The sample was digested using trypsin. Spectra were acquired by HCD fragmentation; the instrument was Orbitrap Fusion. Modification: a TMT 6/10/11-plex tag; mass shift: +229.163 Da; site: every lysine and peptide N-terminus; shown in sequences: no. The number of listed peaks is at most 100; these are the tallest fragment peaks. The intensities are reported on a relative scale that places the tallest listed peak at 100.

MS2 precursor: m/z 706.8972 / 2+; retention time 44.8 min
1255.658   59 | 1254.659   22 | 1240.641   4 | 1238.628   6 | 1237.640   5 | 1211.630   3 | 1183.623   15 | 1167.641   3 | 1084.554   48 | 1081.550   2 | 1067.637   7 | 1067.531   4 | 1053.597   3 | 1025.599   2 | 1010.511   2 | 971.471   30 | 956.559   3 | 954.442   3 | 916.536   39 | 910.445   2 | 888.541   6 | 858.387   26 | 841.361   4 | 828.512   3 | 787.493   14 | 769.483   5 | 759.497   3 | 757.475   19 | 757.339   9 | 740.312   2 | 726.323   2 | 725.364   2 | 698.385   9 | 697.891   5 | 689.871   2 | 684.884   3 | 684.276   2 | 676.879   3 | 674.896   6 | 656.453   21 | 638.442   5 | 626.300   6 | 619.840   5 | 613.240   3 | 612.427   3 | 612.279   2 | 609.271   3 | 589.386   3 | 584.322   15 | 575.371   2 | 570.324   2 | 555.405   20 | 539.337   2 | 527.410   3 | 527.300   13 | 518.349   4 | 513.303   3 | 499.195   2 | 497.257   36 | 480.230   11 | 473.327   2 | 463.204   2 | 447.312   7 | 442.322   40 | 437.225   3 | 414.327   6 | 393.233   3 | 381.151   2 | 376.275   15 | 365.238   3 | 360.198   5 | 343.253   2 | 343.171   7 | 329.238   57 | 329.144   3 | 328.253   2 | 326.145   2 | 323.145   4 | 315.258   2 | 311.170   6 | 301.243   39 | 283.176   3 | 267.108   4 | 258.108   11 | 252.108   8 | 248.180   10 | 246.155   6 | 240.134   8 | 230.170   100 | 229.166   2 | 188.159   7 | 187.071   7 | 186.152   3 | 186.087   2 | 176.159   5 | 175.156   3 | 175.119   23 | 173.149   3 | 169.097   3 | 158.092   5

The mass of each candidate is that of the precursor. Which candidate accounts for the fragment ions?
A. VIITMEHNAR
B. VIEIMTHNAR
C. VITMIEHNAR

A, which is VIITMEHNAR.

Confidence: 99%
Fragment assignments: 158.092 is y1-NH3 | 175.119 is y1 | 186.087 is internal NA | 230.170 is tag ion | 246.155 is y2 | 252.108 is internal HN | 267.108 is internal EH | 301.243 is a1 | 323.145 is internal HNA | 329.238 is b1 | 343.171 is y3-NH3 | 360.198 is y3 | 381.151 is internal EHN | 414.327 is a2 | 442.322 is b2 | 480.230 is y4-NH3 | 497.257 is y4 | 499.195 is internal TMEH | 527.300 is b7++ | 527.410 is a3 | 555.405 is b3 | 584.322 is b8++ | 609.271 is y5-NH3 | 619.840 is b9++ | 626.300 is y5 | 638.442 is b4-H2O | 656.453 is b4 | 697.891 is prec-H2O++ | 698.385 is prec-NH3++ | 740.312 is y6-NH3 | 757.339 is y6 | 759.497 is a5 | 769.483 is b5-H2O | 787.493 is b5 | 841.361 is y7-NH3 | 858.387 is y7 | 888.541 is a6 | 916.536 is b6 | 954.442 is y8-NH3 | 971.471 is y8 | 1025.599 is a7 | 1053.597 is b7 | 1067.531 is y9-NH3 | 1084.554 is y9 | 1167.641 is b8